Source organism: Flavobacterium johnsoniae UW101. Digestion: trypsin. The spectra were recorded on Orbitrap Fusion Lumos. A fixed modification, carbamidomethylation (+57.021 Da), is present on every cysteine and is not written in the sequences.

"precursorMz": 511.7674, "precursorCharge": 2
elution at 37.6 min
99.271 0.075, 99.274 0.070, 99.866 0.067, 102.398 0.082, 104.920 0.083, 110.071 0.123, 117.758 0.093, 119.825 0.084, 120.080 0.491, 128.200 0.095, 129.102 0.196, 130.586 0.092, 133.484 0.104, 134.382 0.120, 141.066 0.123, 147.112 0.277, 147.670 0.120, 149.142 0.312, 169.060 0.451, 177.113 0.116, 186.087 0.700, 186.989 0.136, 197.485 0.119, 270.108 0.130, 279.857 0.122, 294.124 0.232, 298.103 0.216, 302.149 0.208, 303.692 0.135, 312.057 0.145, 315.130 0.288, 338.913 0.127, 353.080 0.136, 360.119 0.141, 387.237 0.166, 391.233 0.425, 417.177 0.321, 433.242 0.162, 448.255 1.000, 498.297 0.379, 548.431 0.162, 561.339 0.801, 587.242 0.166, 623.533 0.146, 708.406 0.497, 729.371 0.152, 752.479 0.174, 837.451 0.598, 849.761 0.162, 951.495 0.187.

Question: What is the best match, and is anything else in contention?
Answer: ANEFLGPFK
Certainty: high
Alternative assignments: nothing close

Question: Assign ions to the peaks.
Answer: 120.080 -> F immonium, 129.102 -> y1-H2O, 147.112 -> y1, 169.060 -> b2-NH3, 186.087 -> b2, 298.103 -> b3-NH3, 302.149 -> int. GPF, 315.130 -> b3, 391.233 -> y3, 448.255 -> y4, 561.339 -> y5, 708.406 -> y6, 837.451 -> y7, 951.495 -> y8